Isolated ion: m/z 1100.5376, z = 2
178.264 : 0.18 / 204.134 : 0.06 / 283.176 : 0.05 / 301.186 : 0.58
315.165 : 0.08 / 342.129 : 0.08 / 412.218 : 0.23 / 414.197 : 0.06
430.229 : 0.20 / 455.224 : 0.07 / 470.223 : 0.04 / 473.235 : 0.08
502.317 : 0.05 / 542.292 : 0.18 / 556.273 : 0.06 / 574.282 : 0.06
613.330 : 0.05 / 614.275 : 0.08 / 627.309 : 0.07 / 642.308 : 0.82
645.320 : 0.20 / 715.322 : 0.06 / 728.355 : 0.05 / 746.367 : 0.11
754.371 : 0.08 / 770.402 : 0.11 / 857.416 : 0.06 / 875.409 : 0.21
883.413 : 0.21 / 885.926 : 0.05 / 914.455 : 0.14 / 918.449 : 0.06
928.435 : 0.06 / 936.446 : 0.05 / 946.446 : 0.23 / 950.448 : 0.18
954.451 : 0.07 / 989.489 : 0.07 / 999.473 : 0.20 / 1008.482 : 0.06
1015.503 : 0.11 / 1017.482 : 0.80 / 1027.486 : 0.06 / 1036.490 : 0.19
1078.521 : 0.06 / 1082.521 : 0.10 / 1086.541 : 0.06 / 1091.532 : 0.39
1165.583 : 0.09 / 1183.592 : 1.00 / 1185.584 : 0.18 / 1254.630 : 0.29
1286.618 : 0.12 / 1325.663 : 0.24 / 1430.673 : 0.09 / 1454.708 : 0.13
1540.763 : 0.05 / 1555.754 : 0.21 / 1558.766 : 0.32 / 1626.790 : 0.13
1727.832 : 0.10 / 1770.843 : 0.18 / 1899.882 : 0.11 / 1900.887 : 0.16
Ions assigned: 204.134 (y2) | 301.186 (y3) | 430.229 (y4) | 642.308 (y6) | 770.402 (y7) | 914.455 (y9) | 1015.503 (y10) | 1086.541 (y11) | 1183.592 (y12) | 1254.630 (y13) | 1325.663 (y14) | 1454.708 (y15) | 1555.754 (y16) | 1626.790 (y17) | 1727.832 (y18) | 1036.490 (y22++) | 315.165 (b3) | 473.235 (b5) | 574.282 (b6) | 645.320 (b7) | 746.367 (b8) | 875.409 (b9) | 946.446 (b10) | 1017.482 (b11) | 1286.618 (b14) | 1430.673 (b16) | 1558.766 (b17) | 1770.843 (b19) | 885.926 (b19++) | 1899.882 (b20) | 950.448 (b20++) | 1027.486 (b22++) | 283.176 (y3-H2O) | 412.218 (y4-H2O) | 1165.583 (y12-H2O) | 455.224 (b5-H2O) | 556.273 (b6-H2O) | 627.309 (b7-H2O) | 728.355 (b8-H2O) | 928.435 (b10-H2O) | 999.473 (b11-H2O) | 1540.763 (b17-H2O) | 918.449 (a10) | 989.489 (a11) | 1091.532 (precursor-H2O++) | 342.129 (internal-PDE) | 414.197 (internal-PATGS) | 470.223 (internal-KPDE) | 542.292 (internal-PATGSK) | 1900.887 (b20 iso1)
Top hit: KGEGTTATEAAPATGSKPDEPGK, firm
Mods: none
Precursor mass error: -2.2 ppm
Share of listed intensity explained: 88%
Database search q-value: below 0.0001
Source protein: Neuromodulin (GAP43, A0A8I5N5I7)
Order not shown by the fragments: G2-E3, G4-T5, G15-S16, P18-D19

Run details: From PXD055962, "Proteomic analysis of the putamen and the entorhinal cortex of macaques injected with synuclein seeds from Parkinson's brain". Experimental condition: organism: Papio (baboon). The sample was digested using trypsin. Acquisition details: instrument Orbitrap Fusion Lumos, fragmentation HCD.